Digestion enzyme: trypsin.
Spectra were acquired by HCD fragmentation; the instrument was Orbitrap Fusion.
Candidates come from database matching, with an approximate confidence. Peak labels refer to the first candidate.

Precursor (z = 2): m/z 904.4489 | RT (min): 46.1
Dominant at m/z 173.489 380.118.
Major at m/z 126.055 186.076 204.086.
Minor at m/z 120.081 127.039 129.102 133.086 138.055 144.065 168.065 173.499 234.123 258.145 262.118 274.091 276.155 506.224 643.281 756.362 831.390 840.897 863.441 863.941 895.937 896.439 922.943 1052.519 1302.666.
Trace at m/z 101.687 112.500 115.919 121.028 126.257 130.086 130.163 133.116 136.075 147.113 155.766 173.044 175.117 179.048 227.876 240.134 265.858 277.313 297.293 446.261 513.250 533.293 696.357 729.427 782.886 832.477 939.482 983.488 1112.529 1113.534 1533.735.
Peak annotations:
147.113 → y1+ +K
276.155 → y2+ +E
446.261 → y4+ +GL
533.293 → y5+ +S
696.357 → y6+ +Y
1052.519 → y9+ +NLE
1302.666 → y11+ +HI
782.886 → y13++ +FD
506.224 → b4+
643.281 → b5+ +H
756.362 → b6+ +I
983.488 → b8+ +NL
1112.529 → b9+ +E
831.390 → b14++
129.102 → y1-H2O+
130.086 → y1-NH3+
258.145 → y2-H2O+
895.937 → precursor-NH3++
120.081 → immonium F
136.075 → immonium Y
896.439 → precursor-NH3++ isotope
1113.534 → b9+ isotope
Rank 1: KDFDHINLEYSGLEK
Conf.: 99%
Modifications: none | Molecular formula: C81H122N20O27 | Calculated mass: 1806.8788 Da | Error: +2.4 ppm | Matched intensity: 29% | Bond coverage: 10 of 14 | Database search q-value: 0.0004